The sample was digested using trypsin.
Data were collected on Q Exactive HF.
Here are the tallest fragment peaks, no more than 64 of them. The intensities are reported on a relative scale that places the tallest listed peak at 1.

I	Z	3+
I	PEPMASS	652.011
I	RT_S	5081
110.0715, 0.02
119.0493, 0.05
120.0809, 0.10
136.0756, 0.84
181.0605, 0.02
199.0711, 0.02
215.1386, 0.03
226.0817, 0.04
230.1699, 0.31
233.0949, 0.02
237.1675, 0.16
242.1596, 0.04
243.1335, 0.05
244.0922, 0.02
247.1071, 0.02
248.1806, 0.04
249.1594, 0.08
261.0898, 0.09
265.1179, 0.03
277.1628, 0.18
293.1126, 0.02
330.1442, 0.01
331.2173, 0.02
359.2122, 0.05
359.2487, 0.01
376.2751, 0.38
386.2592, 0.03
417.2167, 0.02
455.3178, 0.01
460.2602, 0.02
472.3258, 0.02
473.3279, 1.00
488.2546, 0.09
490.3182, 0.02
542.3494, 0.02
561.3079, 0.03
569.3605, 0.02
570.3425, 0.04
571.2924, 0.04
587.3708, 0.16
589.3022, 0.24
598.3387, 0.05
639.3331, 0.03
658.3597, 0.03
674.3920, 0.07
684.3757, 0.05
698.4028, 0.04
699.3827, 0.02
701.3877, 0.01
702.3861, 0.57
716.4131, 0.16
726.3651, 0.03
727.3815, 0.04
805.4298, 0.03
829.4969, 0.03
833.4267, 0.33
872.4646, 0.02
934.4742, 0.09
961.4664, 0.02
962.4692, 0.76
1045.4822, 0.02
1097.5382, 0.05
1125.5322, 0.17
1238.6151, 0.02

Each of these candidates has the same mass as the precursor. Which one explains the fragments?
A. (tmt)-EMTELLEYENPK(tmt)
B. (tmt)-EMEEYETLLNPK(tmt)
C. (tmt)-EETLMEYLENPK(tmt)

Option: C; peptide: (tmt)-EETLMEYLENPK(tmt). Matches (b and y ions) = 9 for A, 5 for B and 15 for C.

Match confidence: confident
Fragment assignments: 473.3279 -> y_2, 136.0756 -> imm Y, 962.4692 -> b_6, 702.3861 -> b_4, 376.2751 -> y_1, 833.4267 -> b_5, 230.1699 -> tag ion, 589.3022 -> b_3, 1125.5322 -> b_7, 587.3708 -> y_3, 237.1675 -> y_2^2, 716.4131 -> y_4, 261.0898 -> int(ME), 488.2546 -> b_2, 934.4742 -> a_6, 674.3920 -> a_4, 684.3757 -> b_4-18, 243.1335 -> int(LE), 1097.5382 -> a_7, 359.2122 -> b_1, 571.2924 -> b_3-18, 570.3425 -> y_3-17, 226.0817 -> int(EN-18), 698.4028 -> y_4-18, 829.4969 -> y_5, 805.4298 -> a_5, 215.1386 -> int(TL), 561.3079 -> y_7^2, 265.1179 -> int(EY-28), 699.3827 -> y_4-17, 569.3605 -> y_3-18, 244.0922 -> int(EN), 460.2602 -> a_2, 293.1126 -> int(EY), 1238.6151 -> b_8, 233.0949 -> int(ME-28), 331.2173 -> a_1, 359.2487 -> y_1-17, 455.3178 -> y_2-18